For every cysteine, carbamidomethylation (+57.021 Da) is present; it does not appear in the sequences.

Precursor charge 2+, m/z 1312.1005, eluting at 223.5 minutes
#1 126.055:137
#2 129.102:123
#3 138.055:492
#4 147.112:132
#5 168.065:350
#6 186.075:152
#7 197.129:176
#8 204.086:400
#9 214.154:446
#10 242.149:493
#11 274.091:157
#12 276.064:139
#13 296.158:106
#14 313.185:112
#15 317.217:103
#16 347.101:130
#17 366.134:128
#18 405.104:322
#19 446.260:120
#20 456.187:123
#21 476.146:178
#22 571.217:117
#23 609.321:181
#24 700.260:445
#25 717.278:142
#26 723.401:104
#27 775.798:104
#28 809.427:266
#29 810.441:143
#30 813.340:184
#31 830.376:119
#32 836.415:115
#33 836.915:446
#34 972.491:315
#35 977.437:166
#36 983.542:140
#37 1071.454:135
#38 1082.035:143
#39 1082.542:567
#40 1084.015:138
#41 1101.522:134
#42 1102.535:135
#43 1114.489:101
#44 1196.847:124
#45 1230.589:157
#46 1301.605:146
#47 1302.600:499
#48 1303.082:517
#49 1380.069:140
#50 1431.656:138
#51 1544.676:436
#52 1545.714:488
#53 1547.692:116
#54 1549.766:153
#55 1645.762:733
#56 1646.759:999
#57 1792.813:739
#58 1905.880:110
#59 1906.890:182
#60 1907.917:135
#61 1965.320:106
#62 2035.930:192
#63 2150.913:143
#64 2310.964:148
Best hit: QIACDELFTNEAEEYSLYEAVK picked at isotope +1
How sure: 90%
Not ruled out: none in contention
Mods: only the fixed ones
Formula: C115H172N26O42S
Backbone bonds with an ion: 13 of 21
From protein: Ubiquitin thioesterase otulin (OTULIN, Q96BN8)
Position in protein: 212-233
Protein's organism: Homo sapiens
Fragment ions:
1646.759,y14+ isotope
1792.813,y15+
1645.762,y14+
1303.082,precursor-NH3++
1302.600,precursor-H2O++
242.149,b2+
214.154,a2+
700.260,b6-NH3+
405.104,CDE internal
972.491,y8+
809.427,y7+
813.340,b7-NH3+
1906.890,y16+ isotope
609.321,y5+
476.146,ACDE internal
977.437,b8+
1230.589,y10+
1301.605,y11+
717.278,b6+
276.064,CD internal
147.112,y1+
347.101,ACD internal
129.102,y1-H2O+
456.187,b4-NH3+
446.260,y4+
830.376,b7+
571.217,b5-NH3+
313.185,b3+
1905.880,y16+
296.158,b3-NH3+
317.217,y3+

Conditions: Organism(s): Homo sapiens. Sample conditions: fraction: 01. Proteins were cut into peptides with trypsin. Fragmented by HCD.